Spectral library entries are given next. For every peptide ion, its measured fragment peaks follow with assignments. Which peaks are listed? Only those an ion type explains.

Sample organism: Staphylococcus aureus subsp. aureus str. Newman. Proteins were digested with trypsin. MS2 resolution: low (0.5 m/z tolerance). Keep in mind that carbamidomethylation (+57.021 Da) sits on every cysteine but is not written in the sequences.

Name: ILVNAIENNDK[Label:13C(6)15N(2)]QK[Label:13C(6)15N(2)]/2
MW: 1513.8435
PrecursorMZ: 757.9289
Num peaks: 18
419.3 19 y3
494.3 14 b5-NH3
511.4 22 b5
595.5 47 y10²⁺
644.9 100 y11²⁺
648.5 11 y5
701.5 22 y12²⁺
873.6 16 y7-H2O
891.6 77 y7
1004.6 59 y8
1005.6 13 y8 iso1
1075.7 37 y9
1096.8 26 b10
1172.7 11 y10-NH3
1189.9 32 y10
1190.8 11 y10 iso1
1288.8 27 y11
1360.9 17 b12
P(correct): 99%

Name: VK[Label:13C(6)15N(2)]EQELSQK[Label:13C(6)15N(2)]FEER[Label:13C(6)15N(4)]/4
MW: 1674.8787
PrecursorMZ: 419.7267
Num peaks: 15
185.2 4 y1
236.2 1 b2
311.8 6 b5²⁺
314.3 5 y2
368.3 6 b6²⁺
471.3 100 y7²⁺
493.4 9 b4
520.5 41 y12-H2O³⁺
526.4 51 y12³⁺
527.9 33 y8²⁺
590.3 6 y4
592.5 6 y9²⁺
622.4 9 b5
726.5 1 y5
735.5 1 b6
P(correct): 99%